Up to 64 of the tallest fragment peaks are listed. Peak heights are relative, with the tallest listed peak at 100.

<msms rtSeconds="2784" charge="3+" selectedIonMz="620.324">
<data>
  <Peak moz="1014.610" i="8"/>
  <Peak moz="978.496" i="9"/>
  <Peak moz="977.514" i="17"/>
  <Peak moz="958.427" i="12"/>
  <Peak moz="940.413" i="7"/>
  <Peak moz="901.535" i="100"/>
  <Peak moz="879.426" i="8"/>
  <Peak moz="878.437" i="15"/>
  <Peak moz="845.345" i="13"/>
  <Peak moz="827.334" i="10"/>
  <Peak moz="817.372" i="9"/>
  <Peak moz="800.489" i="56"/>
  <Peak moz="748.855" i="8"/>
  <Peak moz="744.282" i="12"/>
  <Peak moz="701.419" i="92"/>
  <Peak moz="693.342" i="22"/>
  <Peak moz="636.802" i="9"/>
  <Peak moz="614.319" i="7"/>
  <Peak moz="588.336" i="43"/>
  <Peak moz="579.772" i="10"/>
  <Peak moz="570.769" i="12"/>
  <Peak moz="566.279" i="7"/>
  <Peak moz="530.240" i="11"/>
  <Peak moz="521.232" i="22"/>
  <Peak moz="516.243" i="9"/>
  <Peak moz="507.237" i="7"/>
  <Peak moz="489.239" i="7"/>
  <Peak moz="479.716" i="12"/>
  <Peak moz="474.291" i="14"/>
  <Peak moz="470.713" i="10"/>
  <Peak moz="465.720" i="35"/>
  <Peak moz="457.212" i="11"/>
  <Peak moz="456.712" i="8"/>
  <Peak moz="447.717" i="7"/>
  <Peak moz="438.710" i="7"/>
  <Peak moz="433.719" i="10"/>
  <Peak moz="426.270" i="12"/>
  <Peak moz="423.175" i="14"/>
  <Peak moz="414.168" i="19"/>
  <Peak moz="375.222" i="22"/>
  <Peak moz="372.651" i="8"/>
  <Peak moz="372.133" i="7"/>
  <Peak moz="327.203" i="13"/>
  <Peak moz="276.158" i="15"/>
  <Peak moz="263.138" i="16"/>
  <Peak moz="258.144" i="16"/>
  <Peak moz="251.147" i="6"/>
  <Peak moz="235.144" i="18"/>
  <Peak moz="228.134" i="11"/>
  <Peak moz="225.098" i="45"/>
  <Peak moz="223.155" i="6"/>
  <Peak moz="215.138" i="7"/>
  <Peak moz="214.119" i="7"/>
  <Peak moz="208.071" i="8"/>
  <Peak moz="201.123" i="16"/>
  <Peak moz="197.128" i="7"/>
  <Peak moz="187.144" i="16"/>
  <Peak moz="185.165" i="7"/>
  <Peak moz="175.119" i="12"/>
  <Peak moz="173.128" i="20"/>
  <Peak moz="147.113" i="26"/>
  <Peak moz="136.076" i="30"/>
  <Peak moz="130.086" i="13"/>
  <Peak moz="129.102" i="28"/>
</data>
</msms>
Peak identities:
147.113,y(1) +K
276.158,y(2) +E
375.222,y(3) +V
474.291,y(4) +V
588.336,y(5) +N
701.419,y(6) +L
800.489,y(7) +V
901.535,y(8) +T
1014.610,y(9) +L
225.098,b(2) +SH
372.133,b(3) +M[Oxidation]
372.651,b(6)++ +KED
845.345,b(7) +T
423.175,b(7)++
958.427,b(8) +L
479.716,b(8)++
530.240,b(9)++ +T
579.772,b(10)++ +V
693.342,b(12)++ +LN
129.102,y(1)-H2O
130.086,y(1)-NH3
258.144,y(2)-H2O
827.334,b(7)-H2O
414.168,b(7)-H2O++
940.413,b(8)-H2O
470.713,b(8)-H2O++
521.232,b(9)-H2O++
570.769,b(10)-H2O++
614.319,precursor-H2O+++
173.128,internal TV-CO
187.144,internal TL-CO
197.128,internal TL-H2O
201.123,internal TV
214.119,internal NV
215.138,internal TL
228.134,internal LN
327.203,internal VLN
426.270,internal VLNV
Peptide: SHM[Oxidation]KEDTLTVLNVVEK
Estimated confidence: 0.99
Next best: none close
Formula: C79H135N21O28S | Bond coverage: 12 of 15 | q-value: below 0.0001 | From protein: Peptidase A1 domain-containing protein (100116333, A0A7M7G666) | Protein positions: 229-244 | Taxon: Nasonia vitripennis | Precursor neutral mass: 1857.950 Da | Order taken from the database: S1-H2, K4-D6

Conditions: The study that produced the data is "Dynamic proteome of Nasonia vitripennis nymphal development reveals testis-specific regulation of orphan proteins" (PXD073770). Sample source (organism): Nasonia vitripennis. Cleavage enzyme: trypsin. What were the spectra measured on? Q Exactive HF.